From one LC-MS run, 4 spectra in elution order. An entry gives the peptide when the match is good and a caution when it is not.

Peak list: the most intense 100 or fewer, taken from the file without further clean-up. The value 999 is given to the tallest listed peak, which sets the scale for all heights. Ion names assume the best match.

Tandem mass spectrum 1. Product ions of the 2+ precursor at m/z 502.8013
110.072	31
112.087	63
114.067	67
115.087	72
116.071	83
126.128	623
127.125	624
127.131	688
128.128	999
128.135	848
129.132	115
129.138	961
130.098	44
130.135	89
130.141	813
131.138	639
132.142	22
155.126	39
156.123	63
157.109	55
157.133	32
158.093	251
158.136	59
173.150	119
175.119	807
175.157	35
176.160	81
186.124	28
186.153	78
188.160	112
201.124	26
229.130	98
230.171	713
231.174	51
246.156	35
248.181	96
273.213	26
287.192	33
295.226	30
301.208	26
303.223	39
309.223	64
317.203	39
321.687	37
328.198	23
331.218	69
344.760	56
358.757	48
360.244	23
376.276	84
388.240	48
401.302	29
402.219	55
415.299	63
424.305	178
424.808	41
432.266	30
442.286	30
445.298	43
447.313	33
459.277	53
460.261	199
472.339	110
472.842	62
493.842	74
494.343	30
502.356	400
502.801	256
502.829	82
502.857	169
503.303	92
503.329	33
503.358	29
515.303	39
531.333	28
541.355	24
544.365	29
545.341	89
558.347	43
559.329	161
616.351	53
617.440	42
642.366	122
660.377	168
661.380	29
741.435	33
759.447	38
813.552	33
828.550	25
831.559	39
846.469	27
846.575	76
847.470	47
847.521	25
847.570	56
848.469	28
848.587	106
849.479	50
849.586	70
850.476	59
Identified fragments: 175.119 [y1], 246.156 [y2], 545.341 [y5], 331.218 [b1], 460.261 [b2], 559.329 [b3], 660.377 [b4], 759.447 [b5], 157.109 [y1-H2O], 158.093 [y1-NH3], 229.130 [y2-NH3], 328.198 [y3-NH3], 642.366 [b4-H2O], 741.435 [b5-H2O], 303.223 [a1], 432.266 [a2], 531.333 [a3], 502.801 [p²⁺], 112.087 [imm R-NH3], 230.171 [whole tag], 126.128 [reporter], 127.125 [reporter], 127.131 [reporter], 128.128 [reporter], 128.135 [reporter], 129.132 [reporter], 129.138 [reporter], 130.135 [reporter], 130.141 [reporter], 131.138 [reporter], 132.142 [reporter isotope], 231.174 [whole tag isotope], 503.303 [p²⁺ isotope], 661.380 [b4 isotope]
Sequence: (+229.16)-TEVTVAR 85%
Mass error: +1.5 ppm
Matched intensity: 71%
Backbone bonds with an ion: 6 of 6
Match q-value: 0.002
From protein: Long-chain specific acyl-CoA dehydrogenase (EMIHUDRAFT_360281, R1CPW4)
Taxon: Emiliania huxleyi

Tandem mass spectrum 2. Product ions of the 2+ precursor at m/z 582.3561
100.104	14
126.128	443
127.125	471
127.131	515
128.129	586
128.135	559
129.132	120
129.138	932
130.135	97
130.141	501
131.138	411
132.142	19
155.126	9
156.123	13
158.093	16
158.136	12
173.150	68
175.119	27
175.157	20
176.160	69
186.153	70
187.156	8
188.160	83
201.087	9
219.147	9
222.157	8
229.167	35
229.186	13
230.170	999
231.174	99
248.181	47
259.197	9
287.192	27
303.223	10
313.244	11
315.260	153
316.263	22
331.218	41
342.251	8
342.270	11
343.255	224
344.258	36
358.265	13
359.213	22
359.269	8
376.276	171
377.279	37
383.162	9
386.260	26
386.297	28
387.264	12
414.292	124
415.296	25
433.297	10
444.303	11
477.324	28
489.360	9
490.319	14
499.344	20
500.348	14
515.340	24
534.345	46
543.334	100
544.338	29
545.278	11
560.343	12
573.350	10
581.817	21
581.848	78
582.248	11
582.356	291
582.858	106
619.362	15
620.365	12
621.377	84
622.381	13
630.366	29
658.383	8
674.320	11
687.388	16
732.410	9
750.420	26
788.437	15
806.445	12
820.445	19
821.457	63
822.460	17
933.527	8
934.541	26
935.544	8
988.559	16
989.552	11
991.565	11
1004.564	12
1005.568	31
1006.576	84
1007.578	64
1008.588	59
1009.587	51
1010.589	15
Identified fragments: 376.276 [y1], 477.324 [y2], 534.345 [y3], 621.377 [y4], 750.420 [y5], 821.457 [y6], 343.255 [b1], 414.292 [b2], 543.334 [b3], 630.366 [b4], 687.388 [b5], 788.437 [b6], 358.265 [y1-H2O], 732.410 [y5-H2O], 315.260 [a1], 386.297 [a2], 515.340 [a3], 573.350 [p-H2O²⁺], 582.356 [p²⁺], 230.170 [whole tag], 126.128 [reporter], 127.125 [reporter], 127.131 [reporter], 128.129 [reporter], 128.135 [reporter], 129.132 [reporter], 129.138 [reporter], 130.135 [reporter], 130.141 [reporter], 131.138 [reporter], 132.142 [reporter isotope], 231.174 [whole tag isotope], 316.263 [a1 isotope], 344.258 [b1 isotope], 377.279 [y1 isotope], 415.296 [b2 isotope], 544.338 [b3 isotope], 582.858 [p²⁺ isotope], 622.381 [y4 isotope], 822.460 [y6 isotope]
Sequence: (+229.16)-LAESGTK(+229.16) 95%
Mass error: +1.1 ppm
Matched intensity: 84%
Backbone bonds with an ion: 6 of 6
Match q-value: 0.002
From protein: Uncharacterized protein (EHUX00137_LOCUS47585, R1FRT3)
Taxon: Emiliania huxleyi

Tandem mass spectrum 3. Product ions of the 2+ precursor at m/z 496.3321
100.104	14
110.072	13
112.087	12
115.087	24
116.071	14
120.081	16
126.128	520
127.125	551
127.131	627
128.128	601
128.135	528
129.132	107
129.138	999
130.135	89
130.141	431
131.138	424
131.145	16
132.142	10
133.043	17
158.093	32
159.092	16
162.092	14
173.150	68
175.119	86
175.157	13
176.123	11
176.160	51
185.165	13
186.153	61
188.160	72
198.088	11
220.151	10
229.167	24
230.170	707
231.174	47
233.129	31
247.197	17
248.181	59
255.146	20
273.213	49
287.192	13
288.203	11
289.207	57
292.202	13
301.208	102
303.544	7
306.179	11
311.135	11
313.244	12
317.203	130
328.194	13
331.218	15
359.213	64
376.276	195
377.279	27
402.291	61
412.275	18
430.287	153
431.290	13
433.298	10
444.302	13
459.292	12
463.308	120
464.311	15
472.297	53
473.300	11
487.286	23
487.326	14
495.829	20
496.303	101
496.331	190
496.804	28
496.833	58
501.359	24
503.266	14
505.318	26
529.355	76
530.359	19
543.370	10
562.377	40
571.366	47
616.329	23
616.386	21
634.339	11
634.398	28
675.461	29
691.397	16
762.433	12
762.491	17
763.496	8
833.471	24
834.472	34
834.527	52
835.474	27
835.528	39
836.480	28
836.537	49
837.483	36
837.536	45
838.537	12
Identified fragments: none made
Sequence: no peptide assigned

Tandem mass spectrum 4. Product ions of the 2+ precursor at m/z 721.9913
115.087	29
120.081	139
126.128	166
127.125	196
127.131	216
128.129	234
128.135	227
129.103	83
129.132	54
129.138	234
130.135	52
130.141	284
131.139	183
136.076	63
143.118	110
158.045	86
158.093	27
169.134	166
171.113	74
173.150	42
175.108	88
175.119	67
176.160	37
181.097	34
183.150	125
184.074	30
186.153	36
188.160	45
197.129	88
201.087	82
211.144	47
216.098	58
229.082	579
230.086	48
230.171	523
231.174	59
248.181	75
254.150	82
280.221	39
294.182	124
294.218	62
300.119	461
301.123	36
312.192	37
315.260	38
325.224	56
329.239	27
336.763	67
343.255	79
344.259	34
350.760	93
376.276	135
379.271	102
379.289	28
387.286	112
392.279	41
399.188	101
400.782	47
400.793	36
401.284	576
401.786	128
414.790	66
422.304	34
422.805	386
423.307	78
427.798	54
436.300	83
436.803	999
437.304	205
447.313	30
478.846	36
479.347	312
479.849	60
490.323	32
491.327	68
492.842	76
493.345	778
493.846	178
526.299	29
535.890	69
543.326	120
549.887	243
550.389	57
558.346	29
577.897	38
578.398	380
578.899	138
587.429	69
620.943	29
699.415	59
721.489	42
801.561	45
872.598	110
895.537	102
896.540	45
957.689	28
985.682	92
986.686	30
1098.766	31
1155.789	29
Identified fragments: 175.108 [y2], 587.429 [b1], 801.561 [b3], 872.598 [b4], 985.682 [b5], 493.345 [b5²⁺], 1098.766 [b6], 549.887 [b6²⁺], 1155.789 [b7], 578.398 [b7²⁺], 957.689 [a5], 230.171 [whole tag], 126.128 [reporter], 127.125 [reporter], 127.131 [reporter], 128.129 [reporter], 128.135 [reporter], 129.132 [reporter], 129.138 [reporter], 130.135 [reporter], 130.141 [reporter], 131.139 [reporter], 231.174 [whole tag isotope], 493.846 [b5²⁺ isotope], 550.389 [b6²⁺ isotope], 578.899 [b7²⁺ isotope], 986.686 [b5 isotope]
Sequence: (+229.16)-K(+229.16)LTALLGIGV 98%
Mass error: +3.0 ppm
Matched intensity: 38%
Backbone bonds with an ion: 7 of 9
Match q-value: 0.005
From protein: ATP synthase O subunit mitochondrial (EMIHUDRAFT_456269, R1D9U1)
Taxon: Emiliania huxleyi

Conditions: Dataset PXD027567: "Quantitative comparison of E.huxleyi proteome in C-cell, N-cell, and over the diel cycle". Derived from Emiliania huxleyi. The peptides come from proteins digested with trypsin. The instrument in this experiment was Q Exactive HF; ions were fragmented by HCD.